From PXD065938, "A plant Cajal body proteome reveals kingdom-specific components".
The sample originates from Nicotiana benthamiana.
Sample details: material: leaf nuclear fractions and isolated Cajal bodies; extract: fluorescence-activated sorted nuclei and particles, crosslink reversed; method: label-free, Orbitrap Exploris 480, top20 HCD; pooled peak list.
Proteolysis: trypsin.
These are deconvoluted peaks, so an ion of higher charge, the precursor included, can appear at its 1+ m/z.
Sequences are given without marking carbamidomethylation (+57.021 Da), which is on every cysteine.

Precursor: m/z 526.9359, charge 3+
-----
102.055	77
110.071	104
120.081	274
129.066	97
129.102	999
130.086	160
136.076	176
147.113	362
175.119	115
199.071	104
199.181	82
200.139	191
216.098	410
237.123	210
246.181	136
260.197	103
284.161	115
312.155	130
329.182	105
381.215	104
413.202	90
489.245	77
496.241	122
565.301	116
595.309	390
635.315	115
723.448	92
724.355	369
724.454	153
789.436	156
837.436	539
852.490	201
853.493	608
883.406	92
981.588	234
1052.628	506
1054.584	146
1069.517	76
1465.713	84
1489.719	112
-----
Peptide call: [+26.0157]-LGDVVSVHQCPDVK
P(correct): 35%
Measured neutral mass: 1577.786 Da
Peaks accounted for: 110.071 imm(H); 129.102 y(1)-H2O; 130.086 y(1)-NH3; 147.113 y(1); 246.181 y(2); 284.161 a(3); 312.155 b(3); 883.406 y(7); 1069.517 y(9)